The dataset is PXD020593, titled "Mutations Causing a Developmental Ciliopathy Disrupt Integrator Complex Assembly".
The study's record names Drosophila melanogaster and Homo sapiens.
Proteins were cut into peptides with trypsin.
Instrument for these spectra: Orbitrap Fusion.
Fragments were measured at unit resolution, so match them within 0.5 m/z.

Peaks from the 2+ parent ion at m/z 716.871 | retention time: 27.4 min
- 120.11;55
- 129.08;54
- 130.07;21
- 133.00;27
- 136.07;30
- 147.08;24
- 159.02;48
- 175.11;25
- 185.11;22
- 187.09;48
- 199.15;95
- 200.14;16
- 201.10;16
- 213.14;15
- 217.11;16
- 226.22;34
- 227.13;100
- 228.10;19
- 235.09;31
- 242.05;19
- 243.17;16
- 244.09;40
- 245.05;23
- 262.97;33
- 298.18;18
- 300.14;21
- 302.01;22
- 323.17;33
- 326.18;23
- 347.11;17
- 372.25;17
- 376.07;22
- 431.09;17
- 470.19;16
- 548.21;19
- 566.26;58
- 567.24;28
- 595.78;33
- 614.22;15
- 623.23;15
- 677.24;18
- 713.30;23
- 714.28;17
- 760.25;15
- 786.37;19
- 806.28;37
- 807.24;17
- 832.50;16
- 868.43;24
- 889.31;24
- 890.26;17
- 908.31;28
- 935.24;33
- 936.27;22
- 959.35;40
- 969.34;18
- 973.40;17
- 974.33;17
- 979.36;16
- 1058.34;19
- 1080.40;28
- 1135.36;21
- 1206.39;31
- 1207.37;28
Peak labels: 175.11 (y1), 548.21 (y4), 677.24 (y5), 806.28 (y6), 935.24 (y7), 1135.36 (y9), 1206.39 (y10), 227.13 (b2), 298.18 (b3), 199.15 (a2), 470.19 (a5), 807.24 (y6 isotope), 936.27 (y7 isotope), 1207.37 (y10 isotope)
Leading candidate: ILASLEEELEMR (99%)
Modified residues: none | Molecular formula: C61H105N15O22S | Share of listed intensity explained: 28% | Backbone bonds with an ion: 7 of 11 | From protein: EG:BACR25B3.9 protein (Klp3A, Q9XZ29) | Position in protein: 822-833 | Protein's organism: Drosophila melanogaster